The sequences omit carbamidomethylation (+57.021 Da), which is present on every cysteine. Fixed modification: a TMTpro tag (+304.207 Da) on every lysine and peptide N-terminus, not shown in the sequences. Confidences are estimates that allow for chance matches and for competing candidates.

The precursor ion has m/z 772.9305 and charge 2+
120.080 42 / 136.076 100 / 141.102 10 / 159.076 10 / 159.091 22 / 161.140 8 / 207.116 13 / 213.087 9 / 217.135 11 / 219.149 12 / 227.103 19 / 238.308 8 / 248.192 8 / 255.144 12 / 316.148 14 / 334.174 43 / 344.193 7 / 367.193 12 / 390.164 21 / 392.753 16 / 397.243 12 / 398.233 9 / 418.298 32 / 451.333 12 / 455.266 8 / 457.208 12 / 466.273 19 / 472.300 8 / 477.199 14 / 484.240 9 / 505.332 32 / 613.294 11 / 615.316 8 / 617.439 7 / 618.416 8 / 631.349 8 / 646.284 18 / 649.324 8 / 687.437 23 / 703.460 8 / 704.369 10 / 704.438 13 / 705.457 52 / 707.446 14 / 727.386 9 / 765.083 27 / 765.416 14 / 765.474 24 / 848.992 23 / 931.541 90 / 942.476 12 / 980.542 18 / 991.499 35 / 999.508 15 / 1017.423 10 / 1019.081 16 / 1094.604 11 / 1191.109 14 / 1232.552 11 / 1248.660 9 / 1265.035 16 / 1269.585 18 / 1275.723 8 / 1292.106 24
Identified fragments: 120.080 imm(F), 136.076 imm(Y), 334.174 y3-H2O, 390.164 int. PEY, 418.298 b1, 477.199 int. SPEY, 505.332 b2, 618.416 b3, 687.437 b4-H2O, 705.457 b4, 931.541 b6, 1094.604 b7
Candidates, best first:
#1 ISLSPEYVFSV	0.99
PTMs: only the fixed ones
Chemical formula: C67[13C]7H114N12[15N]2O21
Theoretical neutral mass: 1543.8459 Da
Bonds covered: 6 of 10
From protein: Collagen alpha-3(VI) chain (COL6A3, P12111)
Residues: 1381-1391
Precursor neutral mass: 1543.846 Da

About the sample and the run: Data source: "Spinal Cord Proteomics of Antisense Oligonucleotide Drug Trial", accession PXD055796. Sample from Homo sapiens. Sample conditions: run type: fraction series; material: spinal cord tissue; extract: high-pH reversed-phase peptide fraction; fraction: 05. The proteins had been digested by trypsin. Precursors were fragmented using HCD; instrument: Orbitrap Astral.